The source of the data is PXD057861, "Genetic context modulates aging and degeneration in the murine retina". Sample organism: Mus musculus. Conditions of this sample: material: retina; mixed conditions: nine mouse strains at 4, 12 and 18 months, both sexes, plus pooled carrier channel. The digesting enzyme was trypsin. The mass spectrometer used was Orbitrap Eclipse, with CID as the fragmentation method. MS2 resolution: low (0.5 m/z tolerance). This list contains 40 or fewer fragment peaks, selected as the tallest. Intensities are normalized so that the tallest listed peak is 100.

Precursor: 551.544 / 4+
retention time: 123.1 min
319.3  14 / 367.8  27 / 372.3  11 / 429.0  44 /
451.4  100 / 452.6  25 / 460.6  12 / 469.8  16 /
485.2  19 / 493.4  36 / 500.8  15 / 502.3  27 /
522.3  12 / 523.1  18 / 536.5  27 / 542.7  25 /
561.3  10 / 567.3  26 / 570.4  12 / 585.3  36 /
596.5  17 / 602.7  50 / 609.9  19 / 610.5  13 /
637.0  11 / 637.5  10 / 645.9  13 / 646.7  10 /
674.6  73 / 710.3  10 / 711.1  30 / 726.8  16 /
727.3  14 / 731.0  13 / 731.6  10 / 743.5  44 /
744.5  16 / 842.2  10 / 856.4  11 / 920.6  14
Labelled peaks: y3^2+ at 319.3; b5^2+ at 429.0; y1 at 451.4; y1 13C at 452.6; b6^2+ at 493.4; y6^2+ at 500.8; y2 at 522.3; y7^2+ at 536.5; b3 at 596.5; b8^2+ at 602.7; y8^2+ at 609.9; y3 at 637.5; b9^2+ at 645.9; y9^2+ at 674.6; y10^2+ at 731.0; b4 at 743.5; b4 13C at 744.5; b5 at 856.4
Top hit: [TMTpro]-GYAFIEFASFEDAK[TMTpro]
ID confidence: confident
Modified residues: a TMTpro tag on the N-terminus and a TMTpro tag on K14
Intensity explained: 59%
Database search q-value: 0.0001
From protein: Nucleolin (Ncl, P09405)
Residues: 525-538
Residues the ladder does not order: G1-A3, F10-E11